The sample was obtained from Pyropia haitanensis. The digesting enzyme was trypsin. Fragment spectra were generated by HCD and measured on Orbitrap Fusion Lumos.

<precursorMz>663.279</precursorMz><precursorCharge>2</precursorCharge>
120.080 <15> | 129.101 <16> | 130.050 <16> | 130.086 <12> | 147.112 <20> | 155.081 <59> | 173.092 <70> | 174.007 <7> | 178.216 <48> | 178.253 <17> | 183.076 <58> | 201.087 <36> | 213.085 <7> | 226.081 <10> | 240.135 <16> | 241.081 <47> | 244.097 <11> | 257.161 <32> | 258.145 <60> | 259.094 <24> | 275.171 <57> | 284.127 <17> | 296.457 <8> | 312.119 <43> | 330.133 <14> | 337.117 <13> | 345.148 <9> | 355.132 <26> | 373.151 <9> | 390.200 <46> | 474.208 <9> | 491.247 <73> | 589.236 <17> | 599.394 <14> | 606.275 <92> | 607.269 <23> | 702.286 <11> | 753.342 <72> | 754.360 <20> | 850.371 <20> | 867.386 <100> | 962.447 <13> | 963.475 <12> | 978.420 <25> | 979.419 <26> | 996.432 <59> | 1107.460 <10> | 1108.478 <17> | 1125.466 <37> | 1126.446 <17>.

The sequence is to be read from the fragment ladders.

The precursor at m/z 663.279, charge 2+, has a neutral mass of 1324.543 Da.

y fragments, read from the C-terminus, starting with one water and one proton (19.018):
y1 147.112: +128.094 = K
y2 275.171: +128.059 = Q
y3 390.200: +115.029 = D
y4 491.247: +101.047 = T
y5 606.275: +115.028 = D
y6 753.342: +147.067 = F
y7 867.386: +114.044 = N
y8 996.432: +129.046 = E
y9 1125.466: +129.034 = E
Last y ion to MH+: 200.08 = a gap that fits A + E (order open)

b ions: N-terminus first, starting mass one proton (1.007):
b2 201.087: +200.080 = a gap that fits A + E, or C + P (order open)
b3 330.133: +129.046 = E

What the steps support is {200.080}EENFDTDQK; they leave the rest open.

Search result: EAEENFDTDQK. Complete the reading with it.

EA weighs 200.080, for the gap of 200.080.
The whole peptide comes to 1324.542 Da, against 1324.543 measured.

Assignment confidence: very strong
Peak identities:
* 120.080 = imm F
* 129.101 = y1-H2O
* 130.086 = y1-NH3
* 147.112 = y1
* 173.092 = a2
* 183.076 = b2-H2O
* 201.087 = b2
* 241.081 = internal EE-H2O
* 257.161 = y2-H2O
* 258.145 = y2-NH3
* 259.094 = internal EE
* 275.171 = y2
* 312.119 = b3-H2O
* 330.133 = b3
* 390.200 = y3
* 491.247 = y4
* 589.236 = y5-NH3
* 606.275 = y5
* 702.286 = b6-H2O
* 753.342 = y6
* 850.371 = y7-NH3
* 867.386 = y7
* 978.420 = y8-H2O
* 979.419 = y8-NH3
* 996.432 = y8
* 1107.460 = y9-H2O
* 1125.466 = y9